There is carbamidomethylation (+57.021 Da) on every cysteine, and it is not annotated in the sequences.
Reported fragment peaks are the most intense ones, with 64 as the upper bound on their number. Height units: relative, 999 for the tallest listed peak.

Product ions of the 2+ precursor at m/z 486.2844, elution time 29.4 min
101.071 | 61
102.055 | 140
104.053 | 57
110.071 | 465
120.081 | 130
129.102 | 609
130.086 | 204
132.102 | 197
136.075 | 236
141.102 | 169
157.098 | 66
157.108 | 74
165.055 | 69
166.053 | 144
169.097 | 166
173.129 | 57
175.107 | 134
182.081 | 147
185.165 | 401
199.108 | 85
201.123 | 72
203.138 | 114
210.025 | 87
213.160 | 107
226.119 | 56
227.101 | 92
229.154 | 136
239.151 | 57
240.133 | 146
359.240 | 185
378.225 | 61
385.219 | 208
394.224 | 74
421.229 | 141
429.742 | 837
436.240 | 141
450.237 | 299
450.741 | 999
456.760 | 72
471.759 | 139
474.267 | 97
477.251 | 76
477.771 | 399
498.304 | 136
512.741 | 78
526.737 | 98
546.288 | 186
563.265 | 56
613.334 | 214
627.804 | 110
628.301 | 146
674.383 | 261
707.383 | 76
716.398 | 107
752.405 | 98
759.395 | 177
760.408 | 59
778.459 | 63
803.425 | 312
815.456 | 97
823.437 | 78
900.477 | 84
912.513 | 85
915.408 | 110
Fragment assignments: 132.102 = y1, 203.138 = y2, 359.240 = y3, 474.267 = y4, 716.398 = y6, 815.456 = y7, 498.304 = b4, 613.334 = b5, 385.219 = b6²⁺, 239.151 = b2-NH3, 752.405 = b6-NH3, 823.437 = b7-NH3, 477.771 = precursor-NH3²⁺, 102.055 = imm(E)
Peptide call: RVLEDRAL
Chance of being right: 99%
Error: -1.8 ppm; Intensity explained: 20%; Protein: Uncharacterized aarF domain-containing protein kinase 5 (ADCK5, Q3MIX3); Protein positions: 168-175; Measured neutral mass: 970.554 Da

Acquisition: Derived from Homo sapiens. Conditions of this sample: material: prefrontal cortex, sarkosyl-insoluble filament extract; clinical group: FTLD-TDP type C; extract: sarkosyl-insoluble, chymotrypsin digest; fraction: 1. The peptides come from proteins digested with chymotrypsin. The peptide ions were fragmented by HCD; the mass spectrometer was Q Exactive Plus.